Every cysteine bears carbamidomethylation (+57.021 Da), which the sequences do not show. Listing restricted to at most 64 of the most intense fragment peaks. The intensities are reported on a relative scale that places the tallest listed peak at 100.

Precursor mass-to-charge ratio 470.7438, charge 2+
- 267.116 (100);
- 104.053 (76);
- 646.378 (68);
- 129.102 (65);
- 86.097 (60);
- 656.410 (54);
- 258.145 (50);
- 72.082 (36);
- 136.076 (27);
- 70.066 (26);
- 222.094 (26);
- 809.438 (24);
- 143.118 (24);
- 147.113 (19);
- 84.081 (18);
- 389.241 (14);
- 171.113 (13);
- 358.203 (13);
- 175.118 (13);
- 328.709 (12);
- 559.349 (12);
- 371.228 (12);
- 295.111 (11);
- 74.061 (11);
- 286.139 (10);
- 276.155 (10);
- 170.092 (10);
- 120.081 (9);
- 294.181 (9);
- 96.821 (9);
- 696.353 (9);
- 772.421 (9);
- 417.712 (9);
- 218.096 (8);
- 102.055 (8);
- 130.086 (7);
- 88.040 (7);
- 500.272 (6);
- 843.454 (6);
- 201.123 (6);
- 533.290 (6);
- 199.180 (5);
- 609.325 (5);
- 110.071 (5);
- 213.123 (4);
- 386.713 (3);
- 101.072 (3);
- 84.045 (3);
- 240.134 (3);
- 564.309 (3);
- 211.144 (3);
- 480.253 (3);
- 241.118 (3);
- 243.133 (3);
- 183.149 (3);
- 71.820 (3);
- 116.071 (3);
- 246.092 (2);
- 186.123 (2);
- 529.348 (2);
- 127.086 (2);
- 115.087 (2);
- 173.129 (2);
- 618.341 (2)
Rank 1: MYSGILEK
Match probability: 0.99
Calculated mass: 939.4736 Da | Explained intensity: 63% | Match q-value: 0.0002 | Neutral mass: 939.473 Da | Residues whose order the peaks leave open: G4-I5
Interpreted peaks:
- 267.116 (100) a2;
- 104.053 (76) Imm-M;
- 646.378 (68) y6;
- 129.102 (65) y1-H2O;
- 86.097 (60) Imm-L/I;
- 656.410 (54) n/a;
- 258.145 (50) y2-H2O;
- 72.082 (36) n/a;
- 136.076 (27) Imm-Y;
- 70.066 (26) n/a;
- 222.094 (26) n/a;
- 809.438 (24) y7;
- 143.118 (24) int. GI-CO;
- 147.113 (19) y1;
- 84.081 (18) Imm-K-NH3;
- 389.241 (14) y3;
- 171.113 (13) int. GI;
- 358.203 (13) n/a;
- 175.118 (13) n/a;
- 328.709 (12) n/a;
- 559.349 (12) y5;
- 371.228 (12) y3-H2O;
- 295.111 (11) b2;
- 74.061 (11) n/a;
- 286.139 (10) n/a;
- 276.155 (10) y2;
- 170.092 (10) n/a;
- 120.081 (9) n/a;
- 294.181 (9) n/a;
- 96.821 (9) n/a;
- 696.353 (9) n/a;
- 772.421 (9) n/a;
- 417.712 (9) n/a;
- 218.096 (8) n/a;
- 102.055 (8) Imm-E;
- 130.086 (7) y1-NH3;
- 88.040 (7) n/a;
- 500.272 (6) n/a;
- 843.454 (6) n/a;
- 201.123 (6) n/a;
- 533.290 (6) n/a;
- 199.180 (5) n/a;
- 609.325 (5) n/a;
- 110.071 (5) n/a;
- 213.123 (4) n/a;
- 386.713 (3) n/a;
- 101.072 (3) n/a;
- 84.045 (3) Imm-E-H2O;
- 240.134 (3) n/a;
- 564.309 (3) n/a;
- 211.144 (3) n/a;
- 480.253 (3) n/a;
- 241.118 (3) n/a;
- 243.133 (3) int. LE;
- 183.149 (3) n/a;
- 71.820 (3) n/a;
- 116.071 (3) n/a;
- 246.092 (2) n/a;
- 186.123 (2) n/a;
- 529.348 (2) n/a;
- 127.086 (2) n/a;
- 115.087 (2) n/a;
- 173.129 (2) n/a;
- 618.341 (2) n/a

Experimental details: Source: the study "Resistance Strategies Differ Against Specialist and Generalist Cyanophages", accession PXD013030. Sample conditions: organism: Synechococcus; treatment: uninfected. The digesting enzyme was trypsin. Instrument: Q Exactive (fragmentation by HCD).